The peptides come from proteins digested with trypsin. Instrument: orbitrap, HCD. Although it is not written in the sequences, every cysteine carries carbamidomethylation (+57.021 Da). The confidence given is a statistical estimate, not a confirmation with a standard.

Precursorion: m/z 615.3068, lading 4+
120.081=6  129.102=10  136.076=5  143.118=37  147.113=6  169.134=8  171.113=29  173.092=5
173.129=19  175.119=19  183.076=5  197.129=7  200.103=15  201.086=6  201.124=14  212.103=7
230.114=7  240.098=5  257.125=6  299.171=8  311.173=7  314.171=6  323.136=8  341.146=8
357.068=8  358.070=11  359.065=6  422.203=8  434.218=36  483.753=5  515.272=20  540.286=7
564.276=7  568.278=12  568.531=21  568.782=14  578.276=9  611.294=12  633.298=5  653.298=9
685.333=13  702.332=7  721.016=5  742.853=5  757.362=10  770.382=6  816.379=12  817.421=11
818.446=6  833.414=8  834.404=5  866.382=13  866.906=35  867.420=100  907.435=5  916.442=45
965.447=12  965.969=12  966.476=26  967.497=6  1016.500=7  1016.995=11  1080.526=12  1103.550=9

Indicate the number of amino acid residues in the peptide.
22 amino acid residues.

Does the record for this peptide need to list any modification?
No, there is none to report.

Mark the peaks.
y7+ 867.42
y15++ 916.44
a2+ 143.12
y7++ 434.22
y14++ 866.91
b2+ 171.11
y16++ 13C 966.48
internal-TV-CO 173.13
y1+ 175.12
internal-AQ 200.10
internal-TV 201.12
y11++ 685.33
y13++ 816.38
y16++ 965.97
y15+++ 611.29
y19++ 1080.53
y17++ 13C 1017.00
y9+ 1103.55
y14+++ 578.28
b3+ 299.17
internal-VP-CO 169.13
y4+ 540.29
y17++ 1016.50
internal-GAT-H2O 212.10
internal-VP 197.13
internal-GAT 230.11
internal-AQG 257.13
y6+ 770.38
imm. F 120.08
internal-AT 173.09
y12++ 742.85
y15-H2O++ 907.44
y8++ 483.75

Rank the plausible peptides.
  VAQGATVVTFDHEHVPTEHLDR, almost certain

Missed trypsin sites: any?
Missed cleavages: none.

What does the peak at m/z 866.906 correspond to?
Peak m/z 866.906 -> y14++: the last 14 residues (TFDHEHVPTEHLDR), charge 2+.

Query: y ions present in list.
y1, y4, y6, y7, y8, y9, y11, y12, y13, y14, y15, y16, y17 and y19.